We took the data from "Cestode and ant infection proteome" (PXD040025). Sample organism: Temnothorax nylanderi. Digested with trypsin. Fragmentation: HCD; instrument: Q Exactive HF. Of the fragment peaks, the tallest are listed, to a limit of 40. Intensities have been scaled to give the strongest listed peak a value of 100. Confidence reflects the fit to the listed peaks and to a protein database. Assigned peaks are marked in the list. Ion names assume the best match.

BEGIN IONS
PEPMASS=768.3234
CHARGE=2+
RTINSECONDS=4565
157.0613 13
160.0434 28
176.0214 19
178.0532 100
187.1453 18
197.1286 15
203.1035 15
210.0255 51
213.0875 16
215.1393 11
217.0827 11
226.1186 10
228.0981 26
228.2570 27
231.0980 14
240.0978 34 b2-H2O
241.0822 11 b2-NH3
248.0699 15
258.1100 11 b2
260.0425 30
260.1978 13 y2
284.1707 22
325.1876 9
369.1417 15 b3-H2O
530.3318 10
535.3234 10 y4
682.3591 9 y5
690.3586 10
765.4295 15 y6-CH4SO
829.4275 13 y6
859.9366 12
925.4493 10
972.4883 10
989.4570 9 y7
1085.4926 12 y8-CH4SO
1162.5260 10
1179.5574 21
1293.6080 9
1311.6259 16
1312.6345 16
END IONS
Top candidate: EQEC(cam)C(cam)FM(ox)FQIK (very high)
PTMs: carbamidomethylation on C4, carbamidomethylation on C5 and oxidation on M7; Theoretical neutral mass: 1534.6255 Da; Precursor mass error: +4.4 ppm; Intensity explained: 21%; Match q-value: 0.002; Neutral mass: 1534.632 Da; Specificity: one end was not made by the enzyme; Residues whose order the peaks leave open: E1-Q2, E3-C4, F8-Q9, I10-K11